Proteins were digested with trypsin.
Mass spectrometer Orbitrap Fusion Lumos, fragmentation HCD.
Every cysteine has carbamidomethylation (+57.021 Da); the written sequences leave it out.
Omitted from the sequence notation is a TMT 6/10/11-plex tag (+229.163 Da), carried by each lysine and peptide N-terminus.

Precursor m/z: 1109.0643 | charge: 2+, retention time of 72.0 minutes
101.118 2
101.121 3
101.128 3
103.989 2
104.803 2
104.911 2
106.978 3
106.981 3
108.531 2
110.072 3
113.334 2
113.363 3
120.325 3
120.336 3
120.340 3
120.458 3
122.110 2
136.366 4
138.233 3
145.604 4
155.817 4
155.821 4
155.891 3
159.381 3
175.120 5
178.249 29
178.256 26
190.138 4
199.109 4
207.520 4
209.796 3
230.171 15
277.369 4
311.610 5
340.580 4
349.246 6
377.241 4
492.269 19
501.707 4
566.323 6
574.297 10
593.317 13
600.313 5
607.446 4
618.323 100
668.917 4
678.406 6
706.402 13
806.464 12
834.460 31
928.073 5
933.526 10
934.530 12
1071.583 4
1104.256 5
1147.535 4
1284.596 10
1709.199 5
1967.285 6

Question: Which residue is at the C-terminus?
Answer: That is arginine (R).

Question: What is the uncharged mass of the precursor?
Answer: With 1.00728 as the proton mass, (m/z − 1.00728) × 2 = 2216.114 Da.

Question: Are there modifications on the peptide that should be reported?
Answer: Negative.

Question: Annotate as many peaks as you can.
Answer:
175.120	y1+ +R
618.323	y6+
1147.535	y12+
1284.596	y13+ +H
377.241	b1+ +F
492.269	b2+ +D
593.317	b3+ +T
706.402	b4+ +L
834.460	b5+ +Q
933.526	b6+ +V
600.313	y6-H2O+
349.246	a1+
678.406	a4+
806.464	a5+
199.109	internal-PT
110.072	imm H
230.171	whole tag
934.530	b6+ iso1

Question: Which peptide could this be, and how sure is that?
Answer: FDTLQVHGGQTADPTTGSR
Posterior probability: 0.99
Next best: none found

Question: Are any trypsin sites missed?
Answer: None present.

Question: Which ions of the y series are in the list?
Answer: y1, y6, y12 and y13.

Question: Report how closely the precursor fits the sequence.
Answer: Calculated m/z 1109.0585 implies an error of +5.2 ppm.

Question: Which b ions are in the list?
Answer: b1, b2, b3, b4, b5 and b6.